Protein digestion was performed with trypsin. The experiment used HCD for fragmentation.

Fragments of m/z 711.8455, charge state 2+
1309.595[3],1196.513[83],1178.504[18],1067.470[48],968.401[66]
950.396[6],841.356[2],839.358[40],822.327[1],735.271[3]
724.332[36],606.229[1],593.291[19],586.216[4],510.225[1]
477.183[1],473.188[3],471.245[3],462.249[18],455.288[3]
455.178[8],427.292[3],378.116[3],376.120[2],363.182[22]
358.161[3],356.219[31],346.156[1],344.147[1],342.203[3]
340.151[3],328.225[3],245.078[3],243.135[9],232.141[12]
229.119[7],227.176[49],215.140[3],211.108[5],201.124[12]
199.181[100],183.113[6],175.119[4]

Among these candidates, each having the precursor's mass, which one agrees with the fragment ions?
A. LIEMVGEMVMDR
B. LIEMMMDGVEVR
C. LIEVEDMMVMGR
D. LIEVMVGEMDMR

The answer is C. Totals of matched b and y ions: 6 for A, 6 for B, 14 for C and 8 for D.

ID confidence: high
Annotation: y1 at 175.119 | a2 at 199.181 | internal EV-CO at 201.124 | internal EV-H2O at 211.108 | internal IE-CO at 215.140 | b2 at 227.176 | internal EV at 229.119 | y2 at 232.141 | internal IE at 243.135 | internal ED at 245.078 | a3 at 328.225 | internal EVE-H2O at 340.151 | internal IEV at 342.203 | internal VED at 344.147 | y3-NH3 at 346.156 | b3 at 356.219 | internal EVE at 358.161 | y3 at 363.182 | internal EDM at 376.120 | internal DMM at 378.116 | a4 at 427.292 | b4 at 455.288 | y4 at 462.249 | internal IEVE at 471.245 | internal EVED at 473.188 | internal DMMV at 477.183 | y5 at 593.291 | y6 at 724.332 | y7-NH3 at 822.327 | y7 at 839.358 | y8-H2O at 950.396 | y8 at 968.401 | y9 at 1067.470 | y10-H2O at 1178.504 | y10 at 1196.513 | y11 at 1309.595